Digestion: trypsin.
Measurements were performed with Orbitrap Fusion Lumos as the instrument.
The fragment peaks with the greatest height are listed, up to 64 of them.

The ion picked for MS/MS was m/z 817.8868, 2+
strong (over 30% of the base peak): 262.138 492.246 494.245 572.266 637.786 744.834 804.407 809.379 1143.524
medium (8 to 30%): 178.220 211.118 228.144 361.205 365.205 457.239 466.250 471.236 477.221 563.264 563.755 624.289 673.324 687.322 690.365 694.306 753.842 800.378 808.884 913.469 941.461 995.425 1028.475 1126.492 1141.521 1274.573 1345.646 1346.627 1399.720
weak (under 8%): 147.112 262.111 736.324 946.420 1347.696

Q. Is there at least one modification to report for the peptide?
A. No modification to report.

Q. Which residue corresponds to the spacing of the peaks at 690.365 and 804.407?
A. It works out to 114.042, which fits asparagine (N) (residue mass 114.043).

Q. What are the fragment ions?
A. y1 147.112, b2-NH3 211.118, b2 228.144, y2 262.138, y3 361.205, b3 365.205, a4 466.250, b8++ 471.236, b4-NH3 477.221, y4 492.246, b4 494.245, b10-H2O++ 563.264, b10-NH3++ 563.755, b10++ 572.266, b11++ 637.786, b12++ 687.322, b6 690.365, y6 694.306, b13-NH3++ 736.324, b13++ 744.834, b7 804.407, prec-H2O++ 808.884, prec-NH3++ 809.379, a8 913.469, b8 941.461, b10-NH3 1126.492, y10 1141.521, b10 1143.524, b11 1274.573

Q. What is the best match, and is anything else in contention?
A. ARHEPVNHSDMVDK - confident

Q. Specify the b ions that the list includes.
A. b2, b3, b4, b6, b7, b8, b10, b11, b12 and b13.

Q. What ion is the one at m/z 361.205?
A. The signal at m/z 361.205 corresponds to y3, namely the last 3 residues (VDK), charge 1+.

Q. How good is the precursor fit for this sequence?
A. The mass error is -2.5 ppm, as the calculated m/z is 817.8888.

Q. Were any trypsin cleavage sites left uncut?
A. 1, on the C-terminal side of R2.